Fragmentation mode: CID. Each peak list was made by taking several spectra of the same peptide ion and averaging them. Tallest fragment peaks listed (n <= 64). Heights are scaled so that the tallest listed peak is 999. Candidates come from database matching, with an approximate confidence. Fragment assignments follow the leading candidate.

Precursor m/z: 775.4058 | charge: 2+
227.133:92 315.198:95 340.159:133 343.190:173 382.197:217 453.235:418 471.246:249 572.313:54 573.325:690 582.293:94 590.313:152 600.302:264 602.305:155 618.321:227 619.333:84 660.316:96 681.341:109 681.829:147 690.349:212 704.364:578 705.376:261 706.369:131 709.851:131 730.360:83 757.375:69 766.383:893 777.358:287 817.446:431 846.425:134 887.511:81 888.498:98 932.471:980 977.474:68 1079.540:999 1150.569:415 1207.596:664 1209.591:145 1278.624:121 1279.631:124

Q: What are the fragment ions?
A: 573.325 = y5, 704.364 = y6 +M, 817.446 = y7 +L, 932.471 = y8 +D, 1079.540 = y9 +F, 1150.569 = y10 +A, 1207.596 = y11 +G, 1278.624 = y12 +A, 690.349 = y13²⁺ +T, 343.190 = b4, 471.246 = b6 +GA, 618.321 = b7 +F, 846.425 = b9 +DL, 977.474 = b10 +M, 681.341 = y13-H2O²⁺, 681.829 = y13-NH3²⁺, 709.851 = y14-H2O²⁺, 382.197 = b5-H2O, 453.235 = b6-H2O, 600.302 = b7-H2O, 315.198 = a4, 590.313 = a7, 766.383 = p-H2O²⁺, 619.333 = b7+i, 705.376 = y6+i, 706.369 = y6+2i, 1279.631 = y12+i

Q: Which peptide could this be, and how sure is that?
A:
  LGTAGAFDLMEGLVR (0.99)

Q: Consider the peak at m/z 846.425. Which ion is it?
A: m/z 846.425 is labelled b9, which refers to the first 9 residues (LGTAGAFDL), charge 1+.

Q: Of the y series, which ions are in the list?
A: y5, y6, y7, y8, y9, y10, y11, y12 and y13.

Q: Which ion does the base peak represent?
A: m/z: 1079.540 | Ion: y9 | Description: the last 9 residues (FDLMEGLVR), charge 1+

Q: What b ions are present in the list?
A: b4, b6, b7, b9 and b10.